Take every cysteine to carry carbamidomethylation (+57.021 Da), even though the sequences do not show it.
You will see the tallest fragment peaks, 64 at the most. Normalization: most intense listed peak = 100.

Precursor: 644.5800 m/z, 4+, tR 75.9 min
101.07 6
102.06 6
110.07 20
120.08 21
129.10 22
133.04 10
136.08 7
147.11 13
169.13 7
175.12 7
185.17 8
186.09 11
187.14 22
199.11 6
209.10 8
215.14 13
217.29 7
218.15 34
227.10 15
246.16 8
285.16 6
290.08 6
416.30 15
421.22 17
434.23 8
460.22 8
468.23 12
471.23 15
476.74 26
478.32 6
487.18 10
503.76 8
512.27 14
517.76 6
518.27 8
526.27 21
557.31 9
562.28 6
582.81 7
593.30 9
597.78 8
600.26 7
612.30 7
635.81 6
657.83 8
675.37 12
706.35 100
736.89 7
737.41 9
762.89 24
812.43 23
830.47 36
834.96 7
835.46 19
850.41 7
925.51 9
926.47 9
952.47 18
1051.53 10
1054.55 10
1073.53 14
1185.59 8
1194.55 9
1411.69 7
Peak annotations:
- 147.11: y1
- 218.15: y2
- 434.23: y4
- 562.28: y5
- 675.37: y6
- 812.43: y7
- 925.51: y8
- 1054.55: y9
- 1185.59: y10
- 593.30: y10^2
- 657.83: y11^2
- 1411.69: y12
- 706.35: y12^2
- 471.23: y12^3
- 762.89: y13^2
- 478.32: b4
- 952.47: b8
- 476.74: b8^2
- 1051.53: b9
- 526.27: b9^2
- 582.81: b10^2
- 129.10: y1-H2O
- 209.10: y4-NH3^2
- 468.23: b8-NH3^2
- 517.76: b9-NH3^2
- 186.09: GQ internal
- 199.11: PE-CO internal
- 227.10: PE internal
- 285.16: GQV internal
- 290.08: CE internal
- 487.18: PEME internal
- 101.07: Q immonium
- 102.06: E immonium
- 110.07: H immonium
- 133.04: C(cam) immonium
Best candidate: HKLVCEGQVLPEMEIHLQTDAK 99%
Modified residues: only the fixed ones | Elemental formula: C111H183N31O35S2 | Precursor error: -1.0 ppm | Protein: Heat shock protein 75 kDa, mitochondrial (Trap1, Q9CQN1) | Neutral mass: 2574.291 Da

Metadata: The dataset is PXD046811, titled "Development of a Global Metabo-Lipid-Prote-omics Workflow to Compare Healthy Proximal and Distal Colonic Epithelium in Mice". Sampled organism(s): Mus musculus. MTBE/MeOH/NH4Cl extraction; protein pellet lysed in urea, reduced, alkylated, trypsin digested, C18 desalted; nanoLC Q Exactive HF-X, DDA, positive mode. Recorded for this sample: genotype: wild type; health: healthy. The digestion used trypsin. Run on Q Exactive HF-X, fragmented with HCD.